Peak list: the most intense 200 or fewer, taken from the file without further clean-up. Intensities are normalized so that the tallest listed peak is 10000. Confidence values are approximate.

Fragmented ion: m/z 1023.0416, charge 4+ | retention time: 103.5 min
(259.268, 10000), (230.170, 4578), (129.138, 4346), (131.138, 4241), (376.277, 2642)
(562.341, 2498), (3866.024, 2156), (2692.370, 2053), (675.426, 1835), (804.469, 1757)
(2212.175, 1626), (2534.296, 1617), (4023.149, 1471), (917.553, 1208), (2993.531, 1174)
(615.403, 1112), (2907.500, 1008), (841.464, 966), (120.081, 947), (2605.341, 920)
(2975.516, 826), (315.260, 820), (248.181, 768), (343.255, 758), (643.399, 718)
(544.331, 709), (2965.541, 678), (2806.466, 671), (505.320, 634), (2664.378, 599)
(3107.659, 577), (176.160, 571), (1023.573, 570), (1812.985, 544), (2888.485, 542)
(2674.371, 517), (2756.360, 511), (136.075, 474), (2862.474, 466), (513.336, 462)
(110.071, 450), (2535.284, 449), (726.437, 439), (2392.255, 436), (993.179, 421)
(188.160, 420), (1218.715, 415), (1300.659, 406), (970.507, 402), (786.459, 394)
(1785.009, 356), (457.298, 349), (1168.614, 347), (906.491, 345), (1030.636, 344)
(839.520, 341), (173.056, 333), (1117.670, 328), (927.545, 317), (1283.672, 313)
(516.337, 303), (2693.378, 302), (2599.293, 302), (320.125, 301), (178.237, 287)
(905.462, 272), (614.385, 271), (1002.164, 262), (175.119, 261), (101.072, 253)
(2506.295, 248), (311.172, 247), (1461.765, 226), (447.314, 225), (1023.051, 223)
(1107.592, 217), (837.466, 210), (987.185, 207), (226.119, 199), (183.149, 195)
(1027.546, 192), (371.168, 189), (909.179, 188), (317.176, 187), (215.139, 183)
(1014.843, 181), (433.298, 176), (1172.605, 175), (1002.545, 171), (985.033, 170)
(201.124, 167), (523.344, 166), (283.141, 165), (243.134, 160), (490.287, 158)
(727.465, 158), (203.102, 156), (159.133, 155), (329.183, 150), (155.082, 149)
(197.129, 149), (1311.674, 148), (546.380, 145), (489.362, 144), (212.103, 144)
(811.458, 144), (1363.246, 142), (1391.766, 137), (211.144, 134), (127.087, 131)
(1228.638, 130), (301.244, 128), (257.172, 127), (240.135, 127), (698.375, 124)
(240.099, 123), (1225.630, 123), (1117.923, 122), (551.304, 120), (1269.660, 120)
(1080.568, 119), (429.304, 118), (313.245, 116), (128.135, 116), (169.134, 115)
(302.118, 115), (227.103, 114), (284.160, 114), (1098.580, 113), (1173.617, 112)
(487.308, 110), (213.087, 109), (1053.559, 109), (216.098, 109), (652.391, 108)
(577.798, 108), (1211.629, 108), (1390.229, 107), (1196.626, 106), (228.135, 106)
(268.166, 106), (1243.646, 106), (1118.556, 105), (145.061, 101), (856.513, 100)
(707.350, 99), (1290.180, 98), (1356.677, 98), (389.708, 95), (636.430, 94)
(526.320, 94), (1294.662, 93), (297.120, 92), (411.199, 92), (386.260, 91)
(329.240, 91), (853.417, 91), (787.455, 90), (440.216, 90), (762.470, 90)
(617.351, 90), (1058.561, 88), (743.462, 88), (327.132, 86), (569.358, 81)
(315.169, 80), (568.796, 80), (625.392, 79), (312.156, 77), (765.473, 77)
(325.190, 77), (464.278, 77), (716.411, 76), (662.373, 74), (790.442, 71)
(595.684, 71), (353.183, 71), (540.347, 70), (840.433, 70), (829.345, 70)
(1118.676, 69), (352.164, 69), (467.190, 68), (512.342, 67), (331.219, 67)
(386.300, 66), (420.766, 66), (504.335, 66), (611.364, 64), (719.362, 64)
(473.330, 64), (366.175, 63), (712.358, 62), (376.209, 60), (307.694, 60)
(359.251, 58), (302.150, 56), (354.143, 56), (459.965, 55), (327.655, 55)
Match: (tmt)-INSVM(ox)DETTAGPGK(tmt)PFGEGVNASLTSLLELGEK(tmt) with an aluminium ion in place of three protons (+23.958 Da); the site is not settled
Reliability: good, 90%
Protein: Putative dipeptidase YtjP (ytjP, O34944)
Taxon: Bacillus subtilis
Observed mass: 4088.137 Da
Peak labels: imm F at 120.08; reporter ion at 128.14; reporter ion at 129.14; reporter ion at 131.14; int GPG at 212.10; int AGP at 226.12; tag ion at 230.17; int AGPG at 283.14; int PFG at 302.15; a1 at 315.26; b1 at 343.26; y1-NH3 at 359.25; y1 at 376.28; a2 at 429.30; b2 at 457.30; y2-H2O at 487.31; y2 at 505.32; int PGK(tmt) at 512.34; a3 at 516.34; b3-H2O at 526.32; b3 at 544.33; y3 at 562.34; a4 at 615.40; b4-H2O at 625.39; b4 at 643.40; y4 at 675.43; b5-CH4SO at 726.44; y5-H2O at 786.46; b5 at 790.44; y5 at 804.47; b6-CH4SO at 841.46; b6 at 905.46; y6 at 917.55; b7-CH4SO at 970.51; y7 at 1030.64; b17-NH3^2 at 1080.57; y19-H2O^2 at 1098.58; y8 at 1117.67; y8 iso1 at 1118.68; b9-CH4SO at 1172.61; b9-CH4SO iso1 at 1173.62; y31^3 at 1211.63; y9 at 1218.72; b10-CH4SO at 1243.65; b11-CH4SO at 1300.66; y22^2 at 1363.25; y23^2 at 1391.77

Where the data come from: The sample originates from Bacillus subtilis PY79. Sample details: strain: PY79; material: mature spores; extract: high pH reversed-phase peptide fraction; fraction: 5. Cleavage enzyme: trypsin. The experiment used Orbitrap Fusion as its mass spectrometer.